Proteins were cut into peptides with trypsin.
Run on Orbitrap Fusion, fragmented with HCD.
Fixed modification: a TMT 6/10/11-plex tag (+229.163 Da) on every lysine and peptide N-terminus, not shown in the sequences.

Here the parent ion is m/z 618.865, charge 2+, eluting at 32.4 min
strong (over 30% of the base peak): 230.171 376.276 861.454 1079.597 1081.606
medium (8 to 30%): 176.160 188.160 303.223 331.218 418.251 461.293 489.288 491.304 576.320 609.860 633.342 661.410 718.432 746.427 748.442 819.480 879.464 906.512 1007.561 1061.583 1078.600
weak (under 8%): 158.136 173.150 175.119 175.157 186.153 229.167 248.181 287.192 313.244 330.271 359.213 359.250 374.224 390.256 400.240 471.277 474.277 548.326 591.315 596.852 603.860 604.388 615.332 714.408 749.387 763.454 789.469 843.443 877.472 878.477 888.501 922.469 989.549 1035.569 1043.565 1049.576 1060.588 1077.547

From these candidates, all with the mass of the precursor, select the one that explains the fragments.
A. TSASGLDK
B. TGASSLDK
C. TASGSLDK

Selected: A, TSASGLDK.

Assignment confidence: confident, 99%
Assigned peaks:
376.276	y1
491.304	y2
604.388	y3
661.410	y4
748.442	y5
819.480	y6
906.512	y7
331.218	b1
418.251	b2
489.288	b3
576.320	b4
633.342	b5
746.427	b6
861.454	b7
359.250	y1-NH3
474.277	y2-NH3
888.501	y7-H2O
400.240	b2-H2O
471.277	b3-H2O
615.332	b5-H2O
843.443	b7-H2O
303.223	a1
390.256	a2
461.293	a3
548.326	a4
718.432	a6
609.860	parent-H2O++
230.171	intact tag